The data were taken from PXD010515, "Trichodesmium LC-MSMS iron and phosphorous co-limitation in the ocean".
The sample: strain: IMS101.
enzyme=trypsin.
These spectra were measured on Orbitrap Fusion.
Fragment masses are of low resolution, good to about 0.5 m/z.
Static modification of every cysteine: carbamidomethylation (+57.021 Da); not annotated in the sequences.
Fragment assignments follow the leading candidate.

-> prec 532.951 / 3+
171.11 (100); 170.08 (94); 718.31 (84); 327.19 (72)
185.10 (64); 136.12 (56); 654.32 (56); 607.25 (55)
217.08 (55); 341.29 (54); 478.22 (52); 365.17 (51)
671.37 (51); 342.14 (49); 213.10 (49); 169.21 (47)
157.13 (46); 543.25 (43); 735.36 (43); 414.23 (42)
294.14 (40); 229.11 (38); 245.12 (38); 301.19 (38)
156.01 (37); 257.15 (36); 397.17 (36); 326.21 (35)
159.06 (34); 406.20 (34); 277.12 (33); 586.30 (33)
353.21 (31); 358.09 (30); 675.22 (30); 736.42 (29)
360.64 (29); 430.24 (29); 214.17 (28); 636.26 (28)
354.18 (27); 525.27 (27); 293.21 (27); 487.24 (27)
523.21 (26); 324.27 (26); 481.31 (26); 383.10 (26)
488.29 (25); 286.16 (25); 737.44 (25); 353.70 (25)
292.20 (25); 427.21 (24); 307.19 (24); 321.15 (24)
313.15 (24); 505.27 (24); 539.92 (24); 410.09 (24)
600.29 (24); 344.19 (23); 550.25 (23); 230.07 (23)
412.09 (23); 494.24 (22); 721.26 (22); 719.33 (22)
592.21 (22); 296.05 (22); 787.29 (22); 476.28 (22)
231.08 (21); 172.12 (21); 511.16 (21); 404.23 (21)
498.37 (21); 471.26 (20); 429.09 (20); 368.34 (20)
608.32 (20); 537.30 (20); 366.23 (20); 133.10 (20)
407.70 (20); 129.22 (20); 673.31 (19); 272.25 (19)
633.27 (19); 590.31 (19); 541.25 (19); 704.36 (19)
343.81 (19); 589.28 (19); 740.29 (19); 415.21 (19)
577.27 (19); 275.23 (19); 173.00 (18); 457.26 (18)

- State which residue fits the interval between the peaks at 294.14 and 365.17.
  The spacing comes out at 71.03. That corresponds to alanine (A), residue mass 71.04.

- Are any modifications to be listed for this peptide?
  Yes, it is modified: oxidation on M12.

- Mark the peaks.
  immonium Y at 136.12, a2 at 217.08, b2 at 245.12, y2 at 294.14, y3 at 365.17, y6++ at 368.34, b4 at 457.26, y4 at 478.22, b5 at 586.30, y5-H2O at 589.28, y5-NH3 at 590.31, y5 at 607.25, y5 isotope at 608.32, y6 at 735.36

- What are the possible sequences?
  LMIVEYLQELAM[Oxidation]K [very strong, 99%]

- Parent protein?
  Beta-ketoacyl synthase (Tery_3822, Q10Y08), residues 1013 to 1025.

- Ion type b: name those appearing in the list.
  b2, b4 and b5.